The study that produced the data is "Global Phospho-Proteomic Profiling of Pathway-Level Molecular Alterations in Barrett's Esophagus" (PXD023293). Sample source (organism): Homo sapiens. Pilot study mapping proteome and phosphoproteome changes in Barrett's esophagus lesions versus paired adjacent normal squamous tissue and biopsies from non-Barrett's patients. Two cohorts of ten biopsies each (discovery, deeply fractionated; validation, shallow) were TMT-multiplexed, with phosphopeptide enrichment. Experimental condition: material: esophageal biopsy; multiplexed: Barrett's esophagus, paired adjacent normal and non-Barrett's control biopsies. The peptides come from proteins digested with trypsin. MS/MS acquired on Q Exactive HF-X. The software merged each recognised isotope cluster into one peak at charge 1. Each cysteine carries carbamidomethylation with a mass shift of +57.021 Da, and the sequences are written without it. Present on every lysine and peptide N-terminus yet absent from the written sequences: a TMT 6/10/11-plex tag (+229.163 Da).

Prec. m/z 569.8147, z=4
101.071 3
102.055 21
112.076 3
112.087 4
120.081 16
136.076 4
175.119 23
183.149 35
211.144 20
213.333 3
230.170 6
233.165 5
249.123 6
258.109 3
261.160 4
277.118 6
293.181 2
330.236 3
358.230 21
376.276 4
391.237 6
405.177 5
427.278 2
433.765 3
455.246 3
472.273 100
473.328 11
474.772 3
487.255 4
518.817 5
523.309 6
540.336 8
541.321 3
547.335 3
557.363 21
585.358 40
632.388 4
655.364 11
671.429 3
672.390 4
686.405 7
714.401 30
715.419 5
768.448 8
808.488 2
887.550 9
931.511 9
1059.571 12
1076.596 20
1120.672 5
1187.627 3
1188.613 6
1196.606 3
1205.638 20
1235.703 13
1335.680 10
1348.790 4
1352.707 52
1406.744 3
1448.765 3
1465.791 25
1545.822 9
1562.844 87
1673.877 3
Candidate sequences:
- QNLEPLFEQYINNLRR | 99%
Monoisotopic mass: 2275.2276 Da; Matched intensity: 88%; Bond coverage: 11 of 15; Measured neutral mass: 2275.230 Da
Matched peaks: 101.071: immonium Q | 102.055: immonium E | 112.087: immonium R-NH3 | 120.081: immonium F | 136.076: immonium Y | 175.119: y1 | 183.149: PL-CO internal | 211.144: PL internal | 230.170: whole tag | 233.165: LF-CO internal | 249.123: FE-CO internal | 258.109: EQ internal | 261.160: LF internal | 277.118: FE internal | 330.236: a1 | 358.230: b1 | 405.177: FEQ internal | 427.278: y3-NH3 | 455.246: b2-NH3 | 472.273: b2 | 474.772: y7^2 | 487.255: EPLF internal | 540.336: y4-H2O | 541.321: y4-NH3 | 557.363: a3 | 585.358: b3 | 655.364: y5-NH3 | 672.390: y5 | 686.405: a4 | 714.401: b4 | 768.448: y6-NH3 | 931.511: y7-NH3 | 1059.571: y8-NH3 | 1076.596: y8 | 1187.627: y9-H2O | 1188.613: y9-NH3 | 1205.638: y9 | 1335.680: y10-NH3 | 1352.707: y10 | 1448.765: y11-NH3 | 1465.791: y11 | 1545.822: y12-NH3 | 1562.844: y12 | 1673.877: y13-H2O